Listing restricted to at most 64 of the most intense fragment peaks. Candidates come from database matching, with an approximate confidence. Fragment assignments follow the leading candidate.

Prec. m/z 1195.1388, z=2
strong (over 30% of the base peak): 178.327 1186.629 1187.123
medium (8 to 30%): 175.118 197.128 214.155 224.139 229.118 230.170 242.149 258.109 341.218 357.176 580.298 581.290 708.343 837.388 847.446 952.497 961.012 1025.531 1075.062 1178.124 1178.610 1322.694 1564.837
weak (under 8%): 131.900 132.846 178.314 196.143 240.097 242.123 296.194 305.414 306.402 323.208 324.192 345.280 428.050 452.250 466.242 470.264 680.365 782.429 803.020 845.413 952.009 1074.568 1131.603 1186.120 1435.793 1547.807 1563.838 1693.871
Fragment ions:
  175.12 y(1)
  214.16 a(2)
  224.14 b(2)-H2O
  229.12 int. VE
  230.17 whole tag
  240.10 int. EQ-H2O
  242.15 b(2)
  258.11 int. EQ
  323.21 b(3)-H2O
  324.19 b(3)-NH3
  341.22 b(3)
  357.18 int. VEQ
  452.25 b(4)-H2O
  466.24 y(3)
  470.26 b(4)
  580.30 b(5)-H2O
  581.29 b(5)-NH3
  680.37 b(6)-NH3
  708.34 y(5)
  782.43 y(10)^2
  837.39 y(6)
  952.01 y(13)-NH3^2
  1074.57 y(15)^2
  1178.61 b(10)-NH3
  1186.12 precursor-H2O^2
  1186.63 precursor-NH3^2
  1187.12 precursor-NH3^2 iso1
  1322.69 y(8)
  1435.79 y(9)
  1563.84 y(10)
  1564.84 y(10) iso1
Top hit: QLVEQVEQIQK[TMT6plex]EQNYQR
Assignment confidence: 99%
Could also be: -
Modifications: a TMT 6/10/11-plex tag on K11
Theoretical neutral mass: 2388.2600 Da
Precursor mass error: +1.3 ppm
Protein: Transmembrane emp24 domain-containing protein 9 (TMED9, Q9BVK6)
Protein positions: 170-186
Neutral mass: 2388.263 Da

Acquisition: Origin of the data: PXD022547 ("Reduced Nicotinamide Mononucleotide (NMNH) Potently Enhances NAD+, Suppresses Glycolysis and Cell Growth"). organism=Homo sapiens. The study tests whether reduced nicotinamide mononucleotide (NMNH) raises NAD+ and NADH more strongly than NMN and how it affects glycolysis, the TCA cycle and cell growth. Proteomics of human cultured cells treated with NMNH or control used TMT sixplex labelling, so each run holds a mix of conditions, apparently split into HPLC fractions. Cleavage enzyme: trypsin. Instrument: Orbitrap Fusion Lumos; fragmentation: HCD.